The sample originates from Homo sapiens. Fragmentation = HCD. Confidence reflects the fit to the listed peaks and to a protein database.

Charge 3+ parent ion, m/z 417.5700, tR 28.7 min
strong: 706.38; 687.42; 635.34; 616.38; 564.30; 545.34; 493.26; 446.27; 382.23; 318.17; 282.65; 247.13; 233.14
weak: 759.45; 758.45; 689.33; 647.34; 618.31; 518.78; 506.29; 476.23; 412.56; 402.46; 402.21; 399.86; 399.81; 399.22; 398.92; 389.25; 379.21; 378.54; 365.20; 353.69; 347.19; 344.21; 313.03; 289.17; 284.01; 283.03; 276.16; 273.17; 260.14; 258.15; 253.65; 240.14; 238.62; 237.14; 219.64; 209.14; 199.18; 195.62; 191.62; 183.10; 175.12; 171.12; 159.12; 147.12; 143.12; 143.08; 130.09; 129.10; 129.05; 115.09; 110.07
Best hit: HVQQAAAVGLEK
Estimated confidence: 99%
Modifications: none
Elemental formula: C54H91N17O17
Monoisotopic mass: 1249.6779 Da
Precursor mass error: +8.2 ppm
Source protein: Tetratricopeptide repeat protein 21A (TTC21A, Q8NDW8)
Protein positions: 23-34
Order not fixed by the main ion series: H1-V2
Ion assignments: 147.12 is y1, 276.16 is y2, 389.25 is y3, 446.27 is y4, 545.34 is y5, 273.17 is y5++, 616.38 is y6, 687.42 is y7, 344.21 is y7++, 758.45 is y8, 237.14 is b2, 365.20 is b3, 183.10 is b3++, 493.26 is b4, 247.13 is b4++, 564.30 is b5, 282.65 is b5++, 635.34 is b6, 318.17 is b6++, 706.38 is b7, 353.69 is b7++, 129.10 is y1-H2O, 130.09 is y1-NH3, 258.15 is y2-H2O, 347.19 is b3-H2O, 476.23 is b4-NH3, 238.62 is b4-NH3++, 618.31 is b6-NH3, 209.14 is a2, 115.09 is internal AA-CO, 143.08 is internal AA, 143.12 is internal AV-CO, 171.12 is internal AV, 110.07 is H immonium